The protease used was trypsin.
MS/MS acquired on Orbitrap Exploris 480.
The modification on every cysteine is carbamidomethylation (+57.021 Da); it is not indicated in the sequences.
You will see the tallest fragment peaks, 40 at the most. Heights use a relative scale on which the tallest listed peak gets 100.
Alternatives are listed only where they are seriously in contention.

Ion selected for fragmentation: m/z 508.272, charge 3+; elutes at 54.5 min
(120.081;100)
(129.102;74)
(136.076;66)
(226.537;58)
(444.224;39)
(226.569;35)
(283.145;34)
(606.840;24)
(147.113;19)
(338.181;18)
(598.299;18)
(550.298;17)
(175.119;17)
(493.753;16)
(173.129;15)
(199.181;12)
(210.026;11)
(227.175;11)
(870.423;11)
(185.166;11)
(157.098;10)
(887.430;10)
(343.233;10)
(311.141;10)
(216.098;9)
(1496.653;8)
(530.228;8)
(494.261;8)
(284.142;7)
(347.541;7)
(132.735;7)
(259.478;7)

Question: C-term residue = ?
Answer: The residue is arginine (R).

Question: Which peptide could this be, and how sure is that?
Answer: {"FYILVPDNETRR": "99%"}

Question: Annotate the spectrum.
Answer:
y1	175.119
y5(2+)	338.181
y7	887.430
y7(2+)	444.224
y8(2+)	493.753
y9(2+)	550.298
y10(2+)	606.840
b2	311.141
a2	283.145
IL-28 internal	199.181
IL internal	227.175
imm F	120.081
imm Y	136.076

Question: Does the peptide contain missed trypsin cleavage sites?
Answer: The sequence shows 1: after R11.

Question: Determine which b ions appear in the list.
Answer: b2.

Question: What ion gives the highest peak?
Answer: m/z 120.081 is assigned as imm F, that is, the immonium ion of phenylalanine.